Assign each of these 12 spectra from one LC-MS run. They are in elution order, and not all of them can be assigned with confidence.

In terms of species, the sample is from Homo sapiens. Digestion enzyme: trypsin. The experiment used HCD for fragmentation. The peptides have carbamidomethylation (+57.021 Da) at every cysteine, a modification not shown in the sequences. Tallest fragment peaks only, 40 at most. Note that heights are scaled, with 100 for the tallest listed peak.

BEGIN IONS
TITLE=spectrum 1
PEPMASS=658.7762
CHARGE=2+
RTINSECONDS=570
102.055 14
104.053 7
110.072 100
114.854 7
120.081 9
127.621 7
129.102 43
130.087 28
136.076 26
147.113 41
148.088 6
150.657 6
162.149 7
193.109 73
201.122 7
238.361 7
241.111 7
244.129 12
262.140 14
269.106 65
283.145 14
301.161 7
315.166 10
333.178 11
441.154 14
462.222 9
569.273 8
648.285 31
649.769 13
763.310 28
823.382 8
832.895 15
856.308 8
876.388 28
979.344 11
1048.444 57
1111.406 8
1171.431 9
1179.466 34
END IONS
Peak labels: 147.11 (y1), 262.14 (y2), 333.18 (y3), 462.22 (y4), 648.29 (y6), 763.31 (y7), 876.39 (y8), 1048.44 (y10), 1179.47 (y11), 269.11 (b2), 441.15 (b4), 129.10 (y1-H2O), 130.09 (y1-NH3), 244.13 (y2-H2O), 315.17 (y3-H2O), 241.11 (a2), 649.77 (p-H2O^2), 102.06 (imm E), 104.05 (imm M), 110.07 (imm H)
Ranking:
#1 HMGDLN(deam)GEEADK - secure, 99%
Calculated mass: 1315.5350 Da; Share of listed intensity explained: 70%; Backbone bonds with an ion: 9 of 11; Taxon: Homo sapiens; Order not fixed by the main ion series: G3-D4, G7-E8

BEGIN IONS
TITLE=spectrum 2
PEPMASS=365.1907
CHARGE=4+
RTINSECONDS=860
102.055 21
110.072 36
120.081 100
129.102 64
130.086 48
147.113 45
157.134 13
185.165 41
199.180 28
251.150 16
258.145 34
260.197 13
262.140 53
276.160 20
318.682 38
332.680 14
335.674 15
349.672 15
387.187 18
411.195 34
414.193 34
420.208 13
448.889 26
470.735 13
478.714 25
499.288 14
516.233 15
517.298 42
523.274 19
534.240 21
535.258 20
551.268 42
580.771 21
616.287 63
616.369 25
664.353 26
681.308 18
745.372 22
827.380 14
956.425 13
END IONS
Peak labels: 147.11 (y1), 534.24 (y4), 681.31 (y5), 580.77 (y9^2), 616.29 (y10^2), 411.20 (y10^3), 448.89 (y11^3), 129.10 (y1-H2O), 130.09 (y1-NH3), 258.15 (y2-H2O), 387.19 (y3-H2O), 516.23 (y4-H2O), 199.18 (a2), 102.06 (imm E), 110.07 (imm H), 120.08 (imm F)
Ranking:
#1 LLAERGHFEEEK - secure, 99%
Calculated mass: 1456.7310 Da; Share of listed intensity explained: 51%; Backbone bonds with an ion: 6 of 11; Taxon: Homo sapiens; Order not fixed by the main ion series: E4-H7

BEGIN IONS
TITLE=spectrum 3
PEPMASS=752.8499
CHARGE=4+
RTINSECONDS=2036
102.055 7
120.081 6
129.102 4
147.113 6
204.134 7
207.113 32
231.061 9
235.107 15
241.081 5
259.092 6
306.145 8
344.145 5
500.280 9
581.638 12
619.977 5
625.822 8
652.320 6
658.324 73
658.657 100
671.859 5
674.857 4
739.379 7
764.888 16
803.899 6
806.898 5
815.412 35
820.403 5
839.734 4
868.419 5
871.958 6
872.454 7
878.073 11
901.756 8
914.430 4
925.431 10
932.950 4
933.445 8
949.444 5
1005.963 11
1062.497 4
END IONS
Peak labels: 147.11 (y1), 204.13 (y2), 625.82 (y12^2), 1005.96 (y20^2), 839.73 (y25^3), 878.07 (y26^3), 901.76 (y27^3), 925.43 (y28^3), 235.11 (b2), 306.15 (b3), 129.10 (y1-H2O), 207.11 (a2), 102.06 (imm E), 120.08 (imm F)
Ranking:
#1 SFAAN(deam)GIQAHPESSTGSDARTTAESQTTGK - favoured, 80%
#2 SFAANGIQ(deam)AHPESSTGSDARTTAESQTTGK - outside chance, 10%
The peaks do not settle the modification site.
Taxon: Homo sapiens

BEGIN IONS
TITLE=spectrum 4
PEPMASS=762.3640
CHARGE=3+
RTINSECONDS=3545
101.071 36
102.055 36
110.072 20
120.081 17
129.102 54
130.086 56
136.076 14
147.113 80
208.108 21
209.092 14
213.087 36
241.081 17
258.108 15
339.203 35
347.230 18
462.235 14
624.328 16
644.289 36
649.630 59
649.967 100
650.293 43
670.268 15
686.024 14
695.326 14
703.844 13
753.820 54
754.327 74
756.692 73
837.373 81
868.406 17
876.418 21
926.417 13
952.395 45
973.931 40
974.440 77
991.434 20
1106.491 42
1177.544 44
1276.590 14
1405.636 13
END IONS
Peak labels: 147.11 (y1), 347.23 (y3), 624.33 (y5), 876.42 (y7), 1106.49 (y9), 1177.54 (y10), 1405.64 (y12), 973.93 (y17^2), 649.63 (y17^3), 339.20 (b3), 129.10 (y1-H2O), 130.09 (y1-NH3), 208.11 (b2-H2O), 209.09 (b2-NH3), 991.43 (b9-H2O), 101.07 (a1), 756.69 (p-NH3^3), 102.06 (imm E), 110.07 (imm H), 136.08 (imm Y), 649.97 (y17^3 iso1), 974.44 (y17^2 iso1)
Ranking:
#1 QPLPDNSQEVATEDHNYSLK - probable, 90%
Calculated mass: 2284.0608 Da; Share of listed intensity explained: 63%; Backbone bonds with an ion: 8 of 19; Taxon: Homo sapiens; Order not fixed by the main ion series: Q1-L3, P4-Q8, E9-V10, T12-E13, D14-H15, N16-Y17, S18-L19

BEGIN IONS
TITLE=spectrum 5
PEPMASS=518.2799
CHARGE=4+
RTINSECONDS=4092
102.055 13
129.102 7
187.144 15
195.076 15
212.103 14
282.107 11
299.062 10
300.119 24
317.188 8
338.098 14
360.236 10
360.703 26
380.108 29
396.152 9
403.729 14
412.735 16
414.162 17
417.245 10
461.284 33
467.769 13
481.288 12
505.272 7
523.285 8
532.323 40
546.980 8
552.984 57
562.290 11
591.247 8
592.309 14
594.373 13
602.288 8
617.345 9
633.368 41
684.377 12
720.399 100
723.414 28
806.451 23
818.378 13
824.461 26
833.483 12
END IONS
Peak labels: 360.24 (y3), 461.28 (y4), 532.32 (y5), 633.37 (y6), 317.19 (y6^2), 720.40 (y7), 360.70 (y7^2), 833.48 (y8), 417.25 (y8^2), 467.77 (y9^2), 617.35 (y12^2), 552.98 (y16^3), 212.10 (b2), 414.16 (b4), 129.10 (y1-H2O), 523.29 (y10-H2O^2), 195.08 (b2-NH3), 282.11 (b3-NH3), 396.15 (b4-H2O), 300.12 (int PSD), 481.29 (int PRVAG), 594.37 (int PRVAGL), 102.06 (imm E)
Ranking:
#1 NPSDPRVAGLETISTATGRK - secure, 99%
Calculated mass: 2069.0865 Da; Share of listed intensity explained: 66%; Backbone bonds with an ion: 10 of 19; Taxon: Homo sapiens; Order not fixed by the main ion series: N1-P2, S3-D4, P5-A8, G9-E11, G18-K20

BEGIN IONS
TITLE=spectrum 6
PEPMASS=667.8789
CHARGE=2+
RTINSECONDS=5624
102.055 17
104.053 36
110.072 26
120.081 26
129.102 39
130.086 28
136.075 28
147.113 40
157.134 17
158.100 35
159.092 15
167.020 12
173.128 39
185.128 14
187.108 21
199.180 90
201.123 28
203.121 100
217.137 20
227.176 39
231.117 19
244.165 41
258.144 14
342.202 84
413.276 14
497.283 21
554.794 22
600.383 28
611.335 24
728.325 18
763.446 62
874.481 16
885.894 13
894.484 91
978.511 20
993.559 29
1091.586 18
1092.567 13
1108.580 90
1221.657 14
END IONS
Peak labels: 147.11 (y1), 244.17 (y2), 600.38 (y5), 763.45 (y6), 894.48 (y7), 993.56 (y8), 497.28 (y8^2), 1108.58 (y9), 554.79 (y9^2), 1221.66 (y10), 611.34 (y10^2), 227.18 (b2), 342.20 (b3), 978.51 (b8), 1091.59 (b9), 129.10 (y1-H2O), 130.09 (y1-NH3), 199.18 (a2), 203.12 (int VM-CO), 231.12 (int VM), 104.05 (imm M), 136.08 (imm Y)
Ranking:
#1 ILDVMYSRLPK - secure, 99%
Calculated mass: 1333.7428 Da; Share of listed intensity explained: 73%; Backbone bonds with an ion: 9 of 10; Taxon: Homo sapiens; Order not fixed by the main ion series: S7-R8

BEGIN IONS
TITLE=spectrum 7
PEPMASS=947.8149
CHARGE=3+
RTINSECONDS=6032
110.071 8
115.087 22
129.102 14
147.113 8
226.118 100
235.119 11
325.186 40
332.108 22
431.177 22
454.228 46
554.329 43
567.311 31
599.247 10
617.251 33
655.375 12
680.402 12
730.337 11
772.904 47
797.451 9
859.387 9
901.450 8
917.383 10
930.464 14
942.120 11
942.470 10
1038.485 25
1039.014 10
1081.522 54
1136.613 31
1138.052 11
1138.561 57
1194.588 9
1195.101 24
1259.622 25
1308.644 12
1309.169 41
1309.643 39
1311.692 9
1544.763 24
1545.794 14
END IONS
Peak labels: 147.11 (y1), 554.33 (y6), 655.38 (y7), 797.45 (y9), 1136.61 (y12), 772.90 (y16^2), 901.45 (y19^2), 1081.52 (y23^2), 1138.05 (y24^2), 1194.59 (y25^2), 1308.64 (y27^2), 226.12 (b2), 325.19 (b3), 454.23 (b4), 567.31 (b5), 680.40 (b6), 129.10 (y1-H2O), 942.12 (p-NH3^3), 235.12 (int PH), 110.07 (imm H)
Ranking:
#1 PQVEILSSEGAGEPHSSPELAATPGGPVK - probable, 90%
Calculated mass: 2840.4192 Da; Share of listed intensity explained: 55%; Backbone bonds with an ion: 12 of 28; Taxon: Homo sapiens; Order not fixed by the main ion series: P1-Q2, S7-G10, A11-E13, P14-S17, P18-L20, P24-V28

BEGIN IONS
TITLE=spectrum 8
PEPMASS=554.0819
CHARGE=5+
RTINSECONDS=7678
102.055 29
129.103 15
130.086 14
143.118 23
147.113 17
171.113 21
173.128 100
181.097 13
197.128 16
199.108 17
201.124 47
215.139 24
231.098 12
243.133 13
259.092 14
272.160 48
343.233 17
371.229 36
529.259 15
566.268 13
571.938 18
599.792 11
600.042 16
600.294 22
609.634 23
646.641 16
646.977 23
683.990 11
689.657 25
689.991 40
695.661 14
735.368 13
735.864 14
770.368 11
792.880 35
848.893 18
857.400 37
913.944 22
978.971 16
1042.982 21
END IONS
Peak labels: 147.11 (y1), 735.37 (y11^2), 792.88 (y12^2), 857.40 (y13^2), 571.94 (y13^3), 913.94 (y14^2), 609.63 (y14^3), 1042.98 (y16^2), 695.66 (y16^3), 201.12 (b2), 272.16 (b3), 371.23 (b4), 129.10 (y1-H2O), 130.09 (y1-NH3), 848.89 (y13-NH3^2), 173.13 (a2), 343.23 (a4), 143.12 (int AV-CO), 171.11 (int AV), 181.10 (int PT-H2O), 197.13 (int VP), 199.11 (int PT), 215.14 (int TI), 231.10 (int EE-CO), 243.13 (int IE), 259.09 (int EE), 102.06 (imm E), 735.86 (y11^2 iso1)
Ranking:
#1 SLAVPTIEELEDEEERNHRQMIK - probable, 90%
Calculated mass: 2765.3654 Da; Share of listed intensity explained: 76%; Backbone bonds with an ion: 9 of 22; Taxon: Homo sapiens; Order not fixed by the main ion series: S1-L2, P5-I7, E13-I22

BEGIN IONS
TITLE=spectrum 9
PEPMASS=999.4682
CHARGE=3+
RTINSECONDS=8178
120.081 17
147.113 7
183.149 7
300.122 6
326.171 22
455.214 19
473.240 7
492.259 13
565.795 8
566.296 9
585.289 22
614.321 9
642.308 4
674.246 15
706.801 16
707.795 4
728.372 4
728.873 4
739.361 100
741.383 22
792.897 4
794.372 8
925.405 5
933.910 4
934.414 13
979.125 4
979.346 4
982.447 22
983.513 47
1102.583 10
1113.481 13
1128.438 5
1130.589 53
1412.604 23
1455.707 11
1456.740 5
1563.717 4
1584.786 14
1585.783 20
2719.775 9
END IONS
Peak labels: 147.11 (y1), 585.29 (y5), 642.31 (y6), 739.36 (y7), 982.45 (y10), 1113.48 (y11), 1412.60 (y14), 706.80 (y14^2), 933.91 (y18^2), 741.38 (b7), 983.51 (b9), 492.26 (b9^2), 1130.59 (b10), 565.80 (b10^2), 614.32 (b11^2), 728.37 (b13^2), 1584.79 (b14), 792.90 (b14^2), 925.41 (y18-NH3^2), 183.15 (a2), 1102.58 (a10), 326.17 (int PLD), 455.21 (int PLDE), 473.24 (int FPLD), 120.08 (imm F), 566.30 (b10^2 iso1), 728.87 (b13^2 iso1), 1585.78 (b14 iso1)
Ranking:
#1 PLSRSAELEFPLDEPDSMGADPGPPDEK - probable, 90%
Calculated mass: 2995.3757 Da; Share of listed intensity explained: 85%; Backbone bonds with an ion: 12 of 27; Taxon: Homo sapiens; Order not fixed by the main ion series: P1-E7, L8-E9, L12-D13, P15-S17, G19-D21, P24-E27

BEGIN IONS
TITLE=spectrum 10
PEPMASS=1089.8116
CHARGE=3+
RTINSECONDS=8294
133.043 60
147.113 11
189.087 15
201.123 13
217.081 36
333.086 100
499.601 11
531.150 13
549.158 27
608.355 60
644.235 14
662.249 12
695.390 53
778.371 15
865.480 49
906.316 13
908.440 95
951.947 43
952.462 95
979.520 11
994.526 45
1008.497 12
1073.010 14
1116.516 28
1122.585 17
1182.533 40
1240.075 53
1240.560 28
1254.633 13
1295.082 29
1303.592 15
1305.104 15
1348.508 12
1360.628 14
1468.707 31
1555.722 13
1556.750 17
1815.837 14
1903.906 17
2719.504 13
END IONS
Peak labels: 147.11 (y1), 608.36 (y5), 695.39 (y6), 865.48 (y8), 994.53 (y9), 1122.59 (y10), 1468.71 (y14), 778.37 (y15^2), 1815.84 (y17), 908.44 (y17^2), 951.95 (y18^2), 1008.50 (y19^2), 1073.01 (y20^2), 1116.52 (y21^2), 1303.59 (y24^2), 217.08 (b2), 549.16 (b5), 662.25 (b6), 1295.08 (y24-NH3^2), 531.15 (b5-H2O), 644.24 (b6-H2O), 1348.51 (b12-NH3), 189.09 (a2), 201.12 (int IS), 333.09 (int CGD), 133.04 (imm C(cam))
Ranking:
#1 SECGDLQDMSEISPYSGSAMQEGLSPNHLK - secure, 99%
Calculated mass: 3266.4166 Da; Share of listed intensity explained: 70%; Backbone bonds with an ion: 16 of 29; Taxon: Homo sapiens; Order not fixed by the main ion series: S1-E2, C3-D5, Q7-M9, P14-Y15, G17-M20, G23-L24, P26-L29

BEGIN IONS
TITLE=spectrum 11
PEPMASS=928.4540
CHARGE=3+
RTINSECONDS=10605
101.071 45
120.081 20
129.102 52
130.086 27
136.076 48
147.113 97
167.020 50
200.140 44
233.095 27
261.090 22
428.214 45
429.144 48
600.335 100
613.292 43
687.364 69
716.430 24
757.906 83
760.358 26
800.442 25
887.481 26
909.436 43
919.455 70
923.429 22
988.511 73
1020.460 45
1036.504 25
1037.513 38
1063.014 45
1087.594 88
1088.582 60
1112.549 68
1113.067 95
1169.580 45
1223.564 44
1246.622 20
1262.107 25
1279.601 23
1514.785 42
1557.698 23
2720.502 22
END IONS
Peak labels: 147.11 (y1), 909.44 (y7), 1279.60 (y10), 919.46 (y15^2), 1063.01 (y18^2), 1112.55 (y19^2), 1262.11 (y22^2), 261.09 (b2), 129.10 (y1-H2O), 130.09 (y1-NH3), 1020.46 (y8-NH3), 429.14 (b4-H2O), 233.10 (a2), 101.07 (imm Q), 136.08 (imm Y)
Ranking:
#1 EMADIVEASRTSTLELQNQLDEYK - probable, 90%
Calculated mass: 2782.3331 Da; Share of listed intensity explained: 37%; Backbone bonds with an ion: 7 of 23; Taxon: Homo sapiens; Order not fixed by the main ion series: E1-M2, A3-I5, E7-S9, R10-L14, E15-Q17, N18-Y23

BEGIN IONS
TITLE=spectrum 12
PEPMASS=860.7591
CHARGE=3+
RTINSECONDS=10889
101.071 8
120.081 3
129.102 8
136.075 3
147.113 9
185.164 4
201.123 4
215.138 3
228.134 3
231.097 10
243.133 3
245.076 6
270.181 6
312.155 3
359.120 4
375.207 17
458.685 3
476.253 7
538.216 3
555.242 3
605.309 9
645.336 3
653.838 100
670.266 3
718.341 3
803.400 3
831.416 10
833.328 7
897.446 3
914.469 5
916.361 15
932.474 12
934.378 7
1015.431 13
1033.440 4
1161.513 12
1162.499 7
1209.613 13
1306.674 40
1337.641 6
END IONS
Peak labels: 147.11 (y1), 375.21 (y3), 476.25 (y4), 1209.61 (y11), 605.31 (y11^2), 1306.67 (y12), 653.84 (y12^2), 245.08 (b2), 359.12 (b3), 555.24 (b5), 670.27 (b6), 833.33 (b7), 934.38 (b8), 1033.44 (b9), 1161.51 (b10), 129.10 (y1-H2O), 645.34 (y12-NH3^2), 538.22 (b5-NH3), 916.36 (b8-H2O), 1015.43 (b9-H2O), 201.12 (int TV), 215.14 (int IT), 228.13 (int VQ), 312.16 (int PVD), 101.07 (imm Q), 136.08 (imm Y)
Ranking:
#1 N(deam)ENPVDYTVQIPPSTTYAITPMK - secure, 98%
Calculated mass: 2579.2465 Da; Share of listed intensity explained: 79%; Backbone bonds with an ion: 13 of 22; Taxon: Homo sapiens; Order not fixed by the main ion series: N1-E2, P4-V5, P13-I19, P21-M22